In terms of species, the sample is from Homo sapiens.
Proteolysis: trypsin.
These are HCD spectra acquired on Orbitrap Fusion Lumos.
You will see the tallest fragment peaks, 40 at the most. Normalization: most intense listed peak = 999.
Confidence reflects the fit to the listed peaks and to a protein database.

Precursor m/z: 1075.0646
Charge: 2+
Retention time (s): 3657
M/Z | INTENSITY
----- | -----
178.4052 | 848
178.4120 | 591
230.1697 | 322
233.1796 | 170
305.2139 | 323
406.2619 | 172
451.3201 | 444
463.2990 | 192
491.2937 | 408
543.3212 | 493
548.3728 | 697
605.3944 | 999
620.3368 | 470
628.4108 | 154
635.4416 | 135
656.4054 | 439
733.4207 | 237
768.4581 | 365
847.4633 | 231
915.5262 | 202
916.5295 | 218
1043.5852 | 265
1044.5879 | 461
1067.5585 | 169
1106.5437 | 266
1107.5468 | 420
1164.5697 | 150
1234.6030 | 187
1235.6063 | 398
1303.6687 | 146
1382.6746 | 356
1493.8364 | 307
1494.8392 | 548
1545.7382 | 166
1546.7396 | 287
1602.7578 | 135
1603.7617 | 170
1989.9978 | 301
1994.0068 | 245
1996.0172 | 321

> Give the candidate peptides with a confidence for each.
(+304.21)-WELNSGDGAFYGPK(+304.21)
How sure: 99%

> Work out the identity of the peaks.
intact tag 305.2139, y1+ 451.3201, a1+ 463.2990, b1+ 491.2937, y2+ 548.3728, y3+ 605.3944, b2+ 620.3368, b3+ 733.4207, y4+ 768.4581, b4+ 847.4633, y5+ 915.5262, y5+ M+1 916.5295, y7+ 1043.5852, b7+ 1106.5437, b9+ 1234.6030

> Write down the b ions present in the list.
b1, b2, b3, b4, b7 and b9.

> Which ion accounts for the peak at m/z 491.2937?
Ion: b1+. m/z: 491.2937. Corresponds to the first residue (W), charge 1+.

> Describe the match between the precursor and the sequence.
The theoretical value, m/z 1075.0641, yields a relative error of +0.4 ppm.